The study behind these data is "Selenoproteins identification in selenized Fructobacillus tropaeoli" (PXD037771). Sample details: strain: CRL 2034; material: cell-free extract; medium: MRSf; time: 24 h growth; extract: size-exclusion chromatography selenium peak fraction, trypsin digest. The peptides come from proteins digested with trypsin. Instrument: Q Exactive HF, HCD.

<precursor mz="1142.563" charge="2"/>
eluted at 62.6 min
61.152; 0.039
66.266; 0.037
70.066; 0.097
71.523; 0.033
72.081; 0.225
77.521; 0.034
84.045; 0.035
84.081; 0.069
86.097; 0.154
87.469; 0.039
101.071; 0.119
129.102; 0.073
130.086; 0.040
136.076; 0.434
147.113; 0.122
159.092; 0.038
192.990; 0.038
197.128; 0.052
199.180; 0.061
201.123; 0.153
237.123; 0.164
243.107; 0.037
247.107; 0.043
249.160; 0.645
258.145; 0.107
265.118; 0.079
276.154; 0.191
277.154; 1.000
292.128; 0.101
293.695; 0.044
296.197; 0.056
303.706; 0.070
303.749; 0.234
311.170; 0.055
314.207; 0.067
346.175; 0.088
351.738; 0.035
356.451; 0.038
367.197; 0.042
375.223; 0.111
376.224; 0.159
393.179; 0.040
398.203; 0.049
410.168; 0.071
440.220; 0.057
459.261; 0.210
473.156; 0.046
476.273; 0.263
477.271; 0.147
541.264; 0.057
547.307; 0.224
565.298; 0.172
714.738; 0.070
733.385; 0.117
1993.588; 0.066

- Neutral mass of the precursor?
  M = (m/z − 1.00728) × 2 = 2283.111 Da.

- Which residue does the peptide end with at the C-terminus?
  The residue is lysine (K).

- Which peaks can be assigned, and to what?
  277.154: b2, 249.160: a2, 136.076: immonium Y, 476.273: y4, 72.081: immonium V, 547.307: y5, 459.261: b4-H2O, 276.154: y2, 237.123: int. TY-CO, 376.224: b3, 86.097: immonium L/I, 201.123: int. VT, 477.271: b4, 147.113: y1, 101.071: immonium Q, 733.385: y6, 375.223: y3, 258.145: y2-H2O, 292.128: int. YQ, 70.066: immonium P, 265.118: int. TY, 129.102: y1-H2O, 84.081: immonium K-NH3, 314.207: int. LVT, 296.197: int. LVT-H2O, 247.107: int. TY-H2O, 393.179: int. TYQ, 130.086: y1-NH3, 159.092: immonium W, 243.107: int. QN, 84.045: immonium E-H2O

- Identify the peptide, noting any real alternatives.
  YLVTYQNDDQPLTWATVEK
P(correct): 99%

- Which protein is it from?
  D-alanine--D-alanine ligase (ddl, A0A3F3HAI6), residues 153 to 171.

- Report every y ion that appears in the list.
  y1, y2, y3, y4, y5 and y6.

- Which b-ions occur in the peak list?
  b2, b3 and b4.

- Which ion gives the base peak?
  Assignment for m/z 277.154: b2, i.e. the first 2 residues (YL), charge 1+.